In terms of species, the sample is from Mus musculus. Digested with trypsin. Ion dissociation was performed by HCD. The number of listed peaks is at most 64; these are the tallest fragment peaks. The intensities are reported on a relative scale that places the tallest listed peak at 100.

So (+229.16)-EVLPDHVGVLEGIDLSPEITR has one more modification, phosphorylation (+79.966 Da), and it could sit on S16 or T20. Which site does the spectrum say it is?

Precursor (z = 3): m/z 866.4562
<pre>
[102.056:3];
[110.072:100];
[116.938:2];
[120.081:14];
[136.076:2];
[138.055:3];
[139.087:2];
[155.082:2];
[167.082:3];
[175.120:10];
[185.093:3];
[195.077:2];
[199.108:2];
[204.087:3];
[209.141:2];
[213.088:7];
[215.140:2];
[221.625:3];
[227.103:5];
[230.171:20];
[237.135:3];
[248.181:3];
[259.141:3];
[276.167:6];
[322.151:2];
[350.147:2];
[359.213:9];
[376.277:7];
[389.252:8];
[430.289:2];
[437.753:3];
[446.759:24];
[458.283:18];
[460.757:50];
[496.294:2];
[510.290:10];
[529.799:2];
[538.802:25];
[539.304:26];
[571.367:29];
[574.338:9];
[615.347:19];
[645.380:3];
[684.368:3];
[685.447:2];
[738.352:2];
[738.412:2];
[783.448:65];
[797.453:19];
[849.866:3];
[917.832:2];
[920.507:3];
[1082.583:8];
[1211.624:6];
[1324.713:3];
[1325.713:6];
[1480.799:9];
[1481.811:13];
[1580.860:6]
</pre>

y2 at 276.167, y3 at 389.252 and y5 at 615.347 can be explained by S16 but not by T20. Answer: S16 ((+229.16)-EVLPDHVGVLEGIDLS(+79.97)PEITR).

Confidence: 99%
Explained peaks: 175.120 (y1), 276.167 (y2), 389.252 (y3), 615.347 (y5), 359.213 (b1), 458.283 (b2), 571.367 (b3), 783.448 (b5), 920.507 (b6), 460.757 (b6^2), 510.290 (b7^2), 538.802 (b8^2), 259.141 (y2-17), 684.368 (y6-98), 797.453 (y7-98), 1082.583 (y10-98), 1211.624 (y11-98), 1324.713 (y12-98), 1480.799 (y14-98), 529.799 (b8-18^2), 430.289 (a2), 185.093 (int(PD-28)), 199.108 (int(PE-28)), 209.141 (int(HV-28)), 213.088 (int(PD)), 215.140 (int(IT)), 227.103 (int(PE)), 237.135 (int(HV)), 350.147 (int(PDH)), 102.056 (imm. E), 110.072 (imm. H), 230.171 (intact tag), 539.304 (b8^2+i), 1481.811 (y14-98+i)